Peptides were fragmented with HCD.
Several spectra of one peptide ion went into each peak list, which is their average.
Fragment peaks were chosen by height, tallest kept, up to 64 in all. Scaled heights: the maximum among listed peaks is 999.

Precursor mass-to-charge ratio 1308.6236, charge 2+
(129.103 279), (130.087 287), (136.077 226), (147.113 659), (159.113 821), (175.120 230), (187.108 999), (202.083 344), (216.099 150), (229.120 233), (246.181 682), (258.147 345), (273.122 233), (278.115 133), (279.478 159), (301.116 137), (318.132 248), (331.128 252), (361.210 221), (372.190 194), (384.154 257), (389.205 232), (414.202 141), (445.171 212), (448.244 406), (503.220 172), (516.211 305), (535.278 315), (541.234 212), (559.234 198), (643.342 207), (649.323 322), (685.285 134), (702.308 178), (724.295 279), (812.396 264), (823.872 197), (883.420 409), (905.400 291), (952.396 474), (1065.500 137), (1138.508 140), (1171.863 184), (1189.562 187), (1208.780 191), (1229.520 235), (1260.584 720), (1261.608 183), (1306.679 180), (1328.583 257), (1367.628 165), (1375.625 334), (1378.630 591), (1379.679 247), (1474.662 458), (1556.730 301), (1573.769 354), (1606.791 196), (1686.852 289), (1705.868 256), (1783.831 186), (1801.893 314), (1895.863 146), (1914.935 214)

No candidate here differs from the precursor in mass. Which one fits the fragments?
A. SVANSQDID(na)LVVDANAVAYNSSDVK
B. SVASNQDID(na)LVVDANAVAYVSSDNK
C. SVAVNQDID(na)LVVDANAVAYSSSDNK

The answer is A. Compare the matched b and y ions: 17 for A, 12 for B and 3 for C.

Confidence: 99%
Interpreted peaks: y1 at 147.11; y2 at 246.18; y3 at 361.21; y4 at 448.24; y5 at 535.28; y6 at 649.32; y7 at 812.40; y8 at 883.42; y17 at 1801.89; y18 at 1914.94; b2 at 187.11; b3 at 258.15; b4 at 372.19; b7 at 702.31; b9 at 952.40; b10 at 1065.50; b13 at 1378.63; y1-18 at 129.10; y1-17 at 130.09; y17-18 at 1783.83; b7-17 at 685.29; a2 at 159.11; internal NS at 202.08; internal SQ at 216.10; internal DI at 229.12; internal ANS at 273.12; internal YN at 278.12; internal DAN at 301.12; internal SQD at 331.13; internal NSQD at 445.17; imm(Y) at 136.08